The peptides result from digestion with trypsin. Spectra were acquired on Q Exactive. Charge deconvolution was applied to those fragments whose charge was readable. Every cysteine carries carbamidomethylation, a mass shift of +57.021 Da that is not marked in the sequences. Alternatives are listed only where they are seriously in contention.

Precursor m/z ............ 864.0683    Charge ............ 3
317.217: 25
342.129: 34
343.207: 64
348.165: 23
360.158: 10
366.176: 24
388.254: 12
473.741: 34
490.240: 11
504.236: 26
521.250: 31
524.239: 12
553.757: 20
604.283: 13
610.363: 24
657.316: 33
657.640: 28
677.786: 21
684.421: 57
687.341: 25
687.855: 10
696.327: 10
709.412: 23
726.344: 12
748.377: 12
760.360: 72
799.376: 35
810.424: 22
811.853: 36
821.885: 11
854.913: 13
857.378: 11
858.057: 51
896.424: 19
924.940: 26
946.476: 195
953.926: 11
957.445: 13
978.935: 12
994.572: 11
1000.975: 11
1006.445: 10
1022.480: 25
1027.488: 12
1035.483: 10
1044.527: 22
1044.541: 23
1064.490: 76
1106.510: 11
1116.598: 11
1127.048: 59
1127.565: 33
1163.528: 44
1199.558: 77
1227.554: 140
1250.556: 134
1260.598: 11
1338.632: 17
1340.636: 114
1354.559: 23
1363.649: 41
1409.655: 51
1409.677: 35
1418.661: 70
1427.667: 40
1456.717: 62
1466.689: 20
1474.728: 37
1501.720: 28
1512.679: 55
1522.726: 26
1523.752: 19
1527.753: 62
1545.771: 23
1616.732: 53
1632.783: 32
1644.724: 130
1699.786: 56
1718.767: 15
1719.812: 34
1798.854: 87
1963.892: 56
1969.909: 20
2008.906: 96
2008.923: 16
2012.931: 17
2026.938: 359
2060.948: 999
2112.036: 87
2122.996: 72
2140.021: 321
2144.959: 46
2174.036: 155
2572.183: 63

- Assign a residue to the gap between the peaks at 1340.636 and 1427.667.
  Gap: 87.031 | Match: serine (S) | Residue mass: 87.032

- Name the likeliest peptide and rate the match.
  LGFQHTDAHGYLSGCPTNLGTGMR 99%

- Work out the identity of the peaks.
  {"y7-NH3++": 366.176, "y9++": 473.741, "b9++": 504.236, "y5+": 521.250, "b10-NH3++": 524.239, "y10++": 553.757, "y7+": 748.377, "b7+": 799.376, "parent-H2O+++": 858.057, "y17++": 896.424, "y9+": 946.476, "y18++": 953.926, "b18++": 978.935, "b19++": 1035.483, "b10+": 1064.490, "y10+": 1106.510, "y11+": 1163.528, "a11+": 1199.558, "b11+": 1227.554, "y12+": 1250.556, "b12+": 1340.636, "y13+": 1363.649, "b13-H2O+": 1409.655, "b13+": 1427.667, "b14-H2O+": 1466.689, "a15+": 1616.732, "b15+": 1644.724, "y20+": 2144.959}

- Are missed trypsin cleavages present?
  None.

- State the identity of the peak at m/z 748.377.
  The peak at m/z 748.377 belongs to y7+, i.e. the last 7 residues (NLGTGMR), charge 1+.